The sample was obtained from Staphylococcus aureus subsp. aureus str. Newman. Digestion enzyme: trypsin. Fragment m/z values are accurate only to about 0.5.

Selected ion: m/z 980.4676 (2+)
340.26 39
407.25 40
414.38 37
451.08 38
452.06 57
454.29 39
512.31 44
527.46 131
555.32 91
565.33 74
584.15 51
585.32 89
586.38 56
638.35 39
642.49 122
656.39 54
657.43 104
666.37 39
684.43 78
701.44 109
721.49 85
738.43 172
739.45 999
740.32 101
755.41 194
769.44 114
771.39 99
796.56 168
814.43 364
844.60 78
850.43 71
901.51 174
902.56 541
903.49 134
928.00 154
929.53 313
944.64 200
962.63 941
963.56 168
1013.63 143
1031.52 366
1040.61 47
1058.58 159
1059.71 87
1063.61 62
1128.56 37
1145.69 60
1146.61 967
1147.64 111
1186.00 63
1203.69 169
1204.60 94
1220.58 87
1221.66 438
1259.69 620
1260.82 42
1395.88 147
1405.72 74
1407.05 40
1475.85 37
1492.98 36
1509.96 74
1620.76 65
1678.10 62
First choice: ASYENK(+8)IDEYPSSQGQK(+8)
Chance of being right: 99%
Mods: a heavy SILAC label on K6 and a heavy SILAC label on K17 | Calculated monoisotopic mass: 1958.9192 Da | Precursor mass error: +0.7 ppm | Matched intensity: 69% | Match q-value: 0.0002 | Protein: Uncharacterized protein (NWMN_1736, A0A0H3K974) | Protein positions: 140-156 | Species: Staphylococcus aureus | Measured neutral mass: 1958.921 Da
Assigned peaks:
  739.45 y7+
  1146.61 y10+
  1259.69 y11+
  902.56 y8+
  1221.66 b10+
  1031.52 y9+
  814.43 b7+
  929.53 b8+
  755.41 y13++
  901.51 y15++ or a8+
  1203.69 b10-H2O+
  796.56 b7-H2O+
  1058.58 b9+
  1395.88 y12+
  1013.63 y9-H2O+
  903.49 y8+ M+1
  642.49 y6+
  1147.64 y10+ M+1
  701.44 b6+
  740.32 y7+ M+1
  555.32 y5+
  1059.71 b9+ M+1
  721.49 y7-H2O+
  684.43 b6-NH3+
  565.33 b5+
  1509.96 y13+
  1405.72 b12+
  1620.76 b14+
  452.06 y8++
  1040.61 b9-H2O+
  1260.82 y11+ M+1
  340.26 y3+
  1475.85 b13-NH3+
  1128.56 y10-H2O+